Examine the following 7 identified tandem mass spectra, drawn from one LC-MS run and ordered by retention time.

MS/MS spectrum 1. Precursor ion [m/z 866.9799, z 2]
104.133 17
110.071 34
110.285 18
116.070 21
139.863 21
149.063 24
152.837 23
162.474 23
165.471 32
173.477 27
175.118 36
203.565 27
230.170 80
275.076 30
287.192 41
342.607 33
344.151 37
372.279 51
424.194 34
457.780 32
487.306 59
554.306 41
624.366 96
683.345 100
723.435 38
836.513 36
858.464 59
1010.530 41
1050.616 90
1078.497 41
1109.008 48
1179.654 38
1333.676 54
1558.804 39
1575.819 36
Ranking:
1) [+229.1629]-GISHVIVDEIHER: high, 99%
Fragment assignments:
175.118	y1
554.306	y4
683.345	y5
1010.530	y8
1333.676	y11
287.192	b1
487.306	b3
624.366	b4
723.435	b5
836.513	b6
1050.616	b8
1179.654	b9
424.194	y3-NH3
372.279	a2
858.464	parent-NH3 2+
110.071	imm H
230.170	intact tag

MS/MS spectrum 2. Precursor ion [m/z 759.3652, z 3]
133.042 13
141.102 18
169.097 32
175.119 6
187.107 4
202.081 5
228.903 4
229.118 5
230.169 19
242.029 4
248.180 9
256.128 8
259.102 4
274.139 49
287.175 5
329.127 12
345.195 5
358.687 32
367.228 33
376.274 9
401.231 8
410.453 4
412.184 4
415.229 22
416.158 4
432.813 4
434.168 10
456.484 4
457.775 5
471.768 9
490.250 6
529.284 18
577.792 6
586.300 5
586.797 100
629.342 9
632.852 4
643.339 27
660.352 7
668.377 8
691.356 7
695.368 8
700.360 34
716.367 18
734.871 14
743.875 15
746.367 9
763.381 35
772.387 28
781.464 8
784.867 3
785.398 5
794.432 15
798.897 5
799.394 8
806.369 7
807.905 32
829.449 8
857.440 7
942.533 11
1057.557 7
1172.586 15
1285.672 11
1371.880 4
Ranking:
1) [+229.1629]-HPHDIIDDINSGAVEC[+57.0215]PAS: high, 99%
Fragment assignments:
274.139	y3
434.168	y4
367.228	b1
716.367	b4
358.687	b4 2+
829.449	b5
415.229	b5 2+
942.533	b6
471.768	b6 2+
1057.557	b7
529.284	b7 2+
1172.586	b8
586.797	b8 2+
1285.672	b9
643.339	b9 2+
700.360	b10 2+
743.875	b11 2+
772.387	b12 2+
807.905	b13 2+
857.440	b14 2+
256.128	y3-H2O
416.158	y4-H2O
577.792	b8-H2O 2+
691.356	b10-H2O 2+
734.871	b11-H2O 2+
763.381	b12-H2O 2+
798.897	b13-H2O 2+
799.394	b13-NH3 2+
141.102	PA-CO internal
169.097	PA internal
202.081	NS internal
229.118	DI internal
259.102	NSG internal
329.127	C[+57.0215]PA internal
133.042	imm C(cam)
230.169	intact tag

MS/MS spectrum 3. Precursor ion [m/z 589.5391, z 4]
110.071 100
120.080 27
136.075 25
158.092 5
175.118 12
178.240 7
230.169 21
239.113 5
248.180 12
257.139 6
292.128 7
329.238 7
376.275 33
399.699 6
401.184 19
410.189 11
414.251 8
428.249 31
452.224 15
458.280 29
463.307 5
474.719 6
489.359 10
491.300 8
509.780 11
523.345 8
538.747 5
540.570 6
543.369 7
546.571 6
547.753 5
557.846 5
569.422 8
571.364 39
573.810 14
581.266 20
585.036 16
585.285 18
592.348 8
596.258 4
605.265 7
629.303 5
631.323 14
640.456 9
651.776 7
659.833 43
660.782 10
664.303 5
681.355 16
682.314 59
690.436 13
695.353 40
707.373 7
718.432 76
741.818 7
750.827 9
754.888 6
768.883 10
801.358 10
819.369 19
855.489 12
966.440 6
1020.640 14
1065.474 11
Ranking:
1) [+229.1629]-VELFHYQDGAFHTEYNR: high, 99%
Fragment assignments:
175.118	y1
452.224	y3
581.266	y4
682.314	y5
819.369	y6
410.189	y6 2+
966.440	y7
547.753	y9 2+
605.265	y10 2+
750.827	y12 2+
546.571	y13 3+
329.238	b1
458.280	b2
571.364	b3
718.432	b4
855.489	b5
428.249	b5 2+
509.780	b6 2+
573.810	b7 2+
631.323	b8 2+
659.833	b9 2+
695.353	b10 2+
768.883	b11 2+
158.092	y1-NH3
664.303	y5-H2O
801.358	y6-H2O
401.184	y6-H2O 2+
474.719	y7-H2O 2+
538.747	y9-H2O 2+
596.258	y10-H2O 2+
660.782	y11-NH3 2+
741.818	y12-H2O 2+
543.369	a3
690.436	a4
585.036	parent-H2O 4+
585.285	parent-NH3 4+
239.113	HT internal
292.128	YQ internal
110.071	imm H
120.080	imm F
136.075	imm Y
230.169	intact tag

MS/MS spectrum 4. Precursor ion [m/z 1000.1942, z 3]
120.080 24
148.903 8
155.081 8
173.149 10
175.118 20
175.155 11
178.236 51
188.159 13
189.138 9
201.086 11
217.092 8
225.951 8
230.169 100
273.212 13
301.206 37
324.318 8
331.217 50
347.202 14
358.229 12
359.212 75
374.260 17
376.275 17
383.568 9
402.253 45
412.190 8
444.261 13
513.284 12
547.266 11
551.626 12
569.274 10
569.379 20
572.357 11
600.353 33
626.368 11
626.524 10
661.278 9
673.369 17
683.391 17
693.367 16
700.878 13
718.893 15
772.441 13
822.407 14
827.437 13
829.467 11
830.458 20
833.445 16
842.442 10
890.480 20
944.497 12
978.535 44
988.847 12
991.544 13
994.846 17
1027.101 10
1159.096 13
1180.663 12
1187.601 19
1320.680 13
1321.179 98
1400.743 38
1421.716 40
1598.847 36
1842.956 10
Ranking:
1) [+229.1629]-EPGLGFNFELTEQQK[+229.1629]EFQATAR: high, 99%
Fragment assignments:
175.118	y1
347.202	y3
693.367	y6
822.407	y7
833.445	y12 2+
1320.680	y21 2+
359.212	b1
513.284	b3
626.368	b4
683.391	b5
830.458	b6
944.497	b7
331.217	a1
120.080	imm F
230.169	intact tag

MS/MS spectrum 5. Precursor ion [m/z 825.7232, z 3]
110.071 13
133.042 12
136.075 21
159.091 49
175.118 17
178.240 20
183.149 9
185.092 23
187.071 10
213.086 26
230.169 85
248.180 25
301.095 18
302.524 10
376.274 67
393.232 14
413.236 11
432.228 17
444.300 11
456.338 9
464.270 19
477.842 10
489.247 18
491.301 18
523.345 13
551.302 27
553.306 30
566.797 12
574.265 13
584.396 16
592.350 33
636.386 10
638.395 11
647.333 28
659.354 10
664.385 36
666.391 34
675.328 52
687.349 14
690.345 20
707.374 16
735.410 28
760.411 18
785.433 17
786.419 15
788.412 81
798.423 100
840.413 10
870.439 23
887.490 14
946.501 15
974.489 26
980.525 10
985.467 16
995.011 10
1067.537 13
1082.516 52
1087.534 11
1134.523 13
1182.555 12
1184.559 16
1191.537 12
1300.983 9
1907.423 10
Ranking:
1) [+229.1629]-SDGWLWC[+57.0215]GTTPDYDTDK[+229.1629]: high, 99%
Fragment assignments:
376.274	y1
491.301	y2
592.350	y3
707.374	y4
870.439	y5
985.467	y6
1082.516	y7
432.228	b2
489.247	b3
675.328	b4
788.412	b5
974.489	b6
1134.523	b7
1191.537	b8
690.345	y4-NH3
647.333	a4
946.501	a6
133.042	imm C(cam)
136.075	imm Y
159.091	imm W
230.169	intact tag

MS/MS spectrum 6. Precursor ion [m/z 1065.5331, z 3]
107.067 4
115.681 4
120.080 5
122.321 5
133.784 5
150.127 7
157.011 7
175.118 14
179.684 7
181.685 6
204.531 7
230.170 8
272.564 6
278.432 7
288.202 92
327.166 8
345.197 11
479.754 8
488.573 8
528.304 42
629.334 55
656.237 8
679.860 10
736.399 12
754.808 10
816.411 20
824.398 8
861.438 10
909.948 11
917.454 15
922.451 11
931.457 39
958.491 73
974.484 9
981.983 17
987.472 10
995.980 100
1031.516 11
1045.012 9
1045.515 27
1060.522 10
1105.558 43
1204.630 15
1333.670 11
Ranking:
1) [+229.1629]-DLLNRVDSDTLC[+57.0215]TEEVFPTAGAGTDLR: high, 99%
Fragment assignments:
175.118	y1
288.202	y2
861.438	y9
958.491	y10
479.754	y10 2+
1105.558	y11
1204.630	y12
1333.670	y13
345.197	b1
528.304	b7 2+
629.334	b9 2+
679.860	b10 2+
736.399	b11 2+
816.411	b12 2+
931.457	b14 2+
995.980	b15 2+
1045.515	b16 2+
922.451	b14-H2O 2+
987.472	b15-NH3 2+
327.166	PTAG internal
120.080	imm F
230.170	intact tag

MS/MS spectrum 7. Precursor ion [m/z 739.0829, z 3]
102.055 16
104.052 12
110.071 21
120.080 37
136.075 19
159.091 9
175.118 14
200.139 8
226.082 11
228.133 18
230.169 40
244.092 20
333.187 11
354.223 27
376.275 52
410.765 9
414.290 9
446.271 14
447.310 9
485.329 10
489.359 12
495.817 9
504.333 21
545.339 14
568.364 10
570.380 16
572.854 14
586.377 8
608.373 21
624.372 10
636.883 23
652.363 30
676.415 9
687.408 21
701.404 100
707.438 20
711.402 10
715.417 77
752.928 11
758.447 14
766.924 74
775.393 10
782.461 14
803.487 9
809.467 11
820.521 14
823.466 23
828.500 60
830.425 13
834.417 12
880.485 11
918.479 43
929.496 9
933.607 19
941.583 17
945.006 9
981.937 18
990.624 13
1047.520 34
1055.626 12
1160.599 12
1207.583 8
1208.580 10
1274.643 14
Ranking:
1) [+229.1629]-AIATELLNLEC[+57.0215]NVVIASR: high, 99%
Fragment assignments:
175.118	y1
333.187	y3
446.271	y4
545.339	y5
758.447	y7
918.479	y8
1047.520	y9
1160.599	y10
1274.643	y11
414.290	b2
485.329	b3
586.377	b4
715.417	b5
828.500	b6
941.583	b7
1055.626	b8
568.364	b4-H2O
102.055	imm E
230.169	intact tag

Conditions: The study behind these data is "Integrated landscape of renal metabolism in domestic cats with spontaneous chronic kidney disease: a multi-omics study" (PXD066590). Sample origin: Felis catus. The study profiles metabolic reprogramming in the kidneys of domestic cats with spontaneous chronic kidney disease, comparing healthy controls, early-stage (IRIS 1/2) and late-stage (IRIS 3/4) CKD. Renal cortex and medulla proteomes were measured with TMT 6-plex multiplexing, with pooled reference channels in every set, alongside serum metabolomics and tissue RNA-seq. Sample conditions: material: kidney cortex. The protease used was trypsin. Source instrument: Orbitrap Fusion Lumos.